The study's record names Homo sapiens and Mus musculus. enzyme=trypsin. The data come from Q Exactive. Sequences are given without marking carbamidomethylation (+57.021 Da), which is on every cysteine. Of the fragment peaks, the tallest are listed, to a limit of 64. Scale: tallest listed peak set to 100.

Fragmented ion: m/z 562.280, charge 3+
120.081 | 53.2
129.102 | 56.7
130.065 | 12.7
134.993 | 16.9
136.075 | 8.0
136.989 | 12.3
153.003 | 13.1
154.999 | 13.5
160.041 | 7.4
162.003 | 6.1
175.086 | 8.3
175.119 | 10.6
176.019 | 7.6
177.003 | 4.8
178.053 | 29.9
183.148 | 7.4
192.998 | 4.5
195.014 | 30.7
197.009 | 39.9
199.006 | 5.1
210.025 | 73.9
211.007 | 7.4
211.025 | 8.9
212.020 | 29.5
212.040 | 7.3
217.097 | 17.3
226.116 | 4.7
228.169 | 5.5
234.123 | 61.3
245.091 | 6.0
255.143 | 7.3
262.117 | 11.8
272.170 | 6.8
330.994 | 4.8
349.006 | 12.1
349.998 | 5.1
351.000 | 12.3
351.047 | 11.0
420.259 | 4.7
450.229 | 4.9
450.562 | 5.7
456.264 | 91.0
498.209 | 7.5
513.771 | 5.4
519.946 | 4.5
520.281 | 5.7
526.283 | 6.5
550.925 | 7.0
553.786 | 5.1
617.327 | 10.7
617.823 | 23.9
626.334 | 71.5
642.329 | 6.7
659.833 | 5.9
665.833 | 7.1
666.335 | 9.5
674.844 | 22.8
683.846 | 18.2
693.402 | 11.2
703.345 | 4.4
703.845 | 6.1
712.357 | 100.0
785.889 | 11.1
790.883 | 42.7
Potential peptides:
1) NFGDQPDIRCPIPR: 99%
PTMs: only the fixed ones | Matched intensity: 47% | Backbone bonds with an ion: 9 of 13 | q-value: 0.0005 | Precursor neutral mass: 1683.818 Da | Order taken from the database: Q5-P6, I8-R9, C10-I12
Ions assigned:
ion	m/z
immonium F	120.081
y1	175.119
internal QP	226.116
a2	234.123
b2-NH3	245.091
y2-NH3	255.143
b2	262.117
y2	272.170
y7++	456.264
y8++	513.771
y9-NH3++	553.786
y10-H2O++	617.327
y10-NH3++	617.823
y10++	626.334
y5	642.329
y11-H2O++	674.844
y11++	683.846
y12-H2O++	703.345
y12-NH3++	703.845
y12++	712.357
y13++	785.889